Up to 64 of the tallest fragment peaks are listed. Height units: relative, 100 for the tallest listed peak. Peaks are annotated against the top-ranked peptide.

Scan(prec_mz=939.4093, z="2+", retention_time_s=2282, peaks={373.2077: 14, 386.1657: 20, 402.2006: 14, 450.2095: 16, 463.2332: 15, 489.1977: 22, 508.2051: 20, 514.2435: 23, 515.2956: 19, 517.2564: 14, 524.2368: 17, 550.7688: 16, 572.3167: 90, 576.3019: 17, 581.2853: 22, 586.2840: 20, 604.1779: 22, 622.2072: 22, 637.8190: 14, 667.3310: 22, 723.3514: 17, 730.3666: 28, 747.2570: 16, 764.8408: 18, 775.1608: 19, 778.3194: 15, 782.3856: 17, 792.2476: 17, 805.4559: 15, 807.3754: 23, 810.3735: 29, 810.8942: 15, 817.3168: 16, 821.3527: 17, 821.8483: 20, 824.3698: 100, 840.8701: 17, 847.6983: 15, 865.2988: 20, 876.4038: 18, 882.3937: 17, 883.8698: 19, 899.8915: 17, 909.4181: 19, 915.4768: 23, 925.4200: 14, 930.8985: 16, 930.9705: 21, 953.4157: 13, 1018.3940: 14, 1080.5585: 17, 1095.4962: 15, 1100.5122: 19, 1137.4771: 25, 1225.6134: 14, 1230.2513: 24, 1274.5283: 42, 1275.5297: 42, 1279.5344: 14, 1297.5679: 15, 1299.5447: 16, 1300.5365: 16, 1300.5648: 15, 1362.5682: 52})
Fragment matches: 723.3514 [y7]; 810.3735 [y8 +S]; 925.4200 [y9 +D]; 1274.5283 [y12 +GYE]; 517.2564 [b5]; 824.3698 [b8 +SGY]; 953.4157 [b9 +E]; 1299.5447 [b13]; 515.2956 [y5-CH4SO]; 1297.5679 [y13-CH4SO]; 386.1657 [b4-H2O]; 586.2840 [b6-H2O]; 1137.4771 [b11-H2O]; 930.8985 [parent-NH3++]; 1275.5297 [y12 iso1]
Putative IDs:
* STQSLSGYEDSGSSLM[Oxidation]GR, highly likely
PTMs: oxidation on M16; Calculated mass: 1876.8109 Da; Matched intensity: 29%; Backbone bonds with an ion: 7 of 17; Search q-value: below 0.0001; Organism: Homo sapiens; Precursor neutral mass: 1876.804 Da; Order not shown by the fragments: S1-L5, G7-Y8, G12-S13, S14-R18

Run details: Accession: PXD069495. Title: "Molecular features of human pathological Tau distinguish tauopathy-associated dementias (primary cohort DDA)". The sample was obtained from Homo sapiens. Sample details: material: cerebral cortex; clinical group: chronic traumatic encephalopathy; extract: sarkosyl-insoluble fraction. The digesting enzyme was trypsin. Instrument = timsTOF Pro.